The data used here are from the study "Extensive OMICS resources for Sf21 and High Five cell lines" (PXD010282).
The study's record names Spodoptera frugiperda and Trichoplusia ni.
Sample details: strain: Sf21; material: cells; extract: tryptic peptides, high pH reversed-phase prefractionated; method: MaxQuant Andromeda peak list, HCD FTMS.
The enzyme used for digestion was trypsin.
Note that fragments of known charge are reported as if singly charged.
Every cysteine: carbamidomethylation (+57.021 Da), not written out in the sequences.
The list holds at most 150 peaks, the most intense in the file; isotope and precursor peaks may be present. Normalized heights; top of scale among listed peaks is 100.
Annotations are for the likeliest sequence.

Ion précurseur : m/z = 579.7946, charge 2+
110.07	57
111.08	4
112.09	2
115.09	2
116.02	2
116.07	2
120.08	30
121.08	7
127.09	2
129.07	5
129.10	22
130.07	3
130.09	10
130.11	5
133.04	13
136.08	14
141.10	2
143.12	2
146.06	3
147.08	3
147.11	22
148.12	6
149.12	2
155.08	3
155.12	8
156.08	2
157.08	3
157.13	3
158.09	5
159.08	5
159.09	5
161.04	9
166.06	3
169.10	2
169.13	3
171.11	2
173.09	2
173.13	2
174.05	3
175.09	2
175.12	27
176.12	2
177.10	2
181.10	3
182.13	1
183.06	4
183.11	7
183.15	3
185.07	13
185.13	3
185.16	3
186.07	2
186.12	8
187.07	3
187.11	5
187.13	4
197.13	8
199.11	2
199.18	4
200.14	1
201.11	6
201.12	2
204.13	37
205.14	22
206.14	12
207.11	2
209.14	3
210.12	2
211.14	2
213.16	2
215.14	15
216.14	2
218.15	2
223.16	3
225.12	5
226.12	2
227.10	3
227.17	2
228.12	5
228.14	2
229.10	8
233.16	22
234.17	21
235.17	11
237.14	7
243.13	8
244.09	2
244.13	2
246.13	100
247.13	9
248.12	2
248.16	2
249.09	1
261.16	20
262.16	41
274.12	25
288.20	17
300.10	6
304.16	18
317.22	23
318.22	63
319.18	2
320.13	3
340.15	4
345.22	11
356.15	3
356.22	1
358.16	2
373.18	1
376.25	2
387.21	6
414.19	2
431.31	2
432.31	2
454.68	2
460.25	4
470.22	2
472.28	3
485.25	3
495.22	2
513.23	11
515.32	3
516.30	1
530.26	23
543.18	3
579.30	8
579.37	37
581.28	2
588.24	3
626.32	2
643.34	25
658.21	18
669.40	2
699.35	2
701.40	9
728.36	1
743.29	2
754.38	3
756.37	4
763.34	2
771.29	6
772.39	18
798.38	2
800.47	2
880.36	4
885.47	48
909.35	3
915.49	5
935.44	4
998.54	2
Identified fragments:
| m/z | ion |
|---|---|
| 175.12 | y1 +R |
| 304.16 | y2 +E |
| 530.26 | y4 +PE |
| 643.34 | y5 +L |
| 885.47 | y7 +LE |
| 998.54 | y8 +I |
| 274.12 | b2 +CI |
| 387.21 | b3 +L |
| 158.09 | y1-NH3 |
| 513.23 | y4-NH3 |
| 626.32 | y5-NH3 |
| 754.38 | y6-H2O |
| 133.04 | a1 |
| 246.13 | a2 |
| 356.15 | internal PEE |
| 356.22 | internal ILE |
| 112.09 | imm. R-NH3 |
| 176.12 | y1 13C |
| 247.13 | a2 13C |
Candidates:
1. CILELPEER | 0.99
Modifications: only the fixed ones | Elemental formula: C49H83N13O17S | Calculated monoisotopic mass: 1157.5751 Da | Precursor error: -0.4 ppm | Explained intensity: 26% | Bonds covered: 7 of 8 | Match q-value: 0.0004 | Precursor neutral mass: 1157.575 Da | Order taken from the database: P6-E7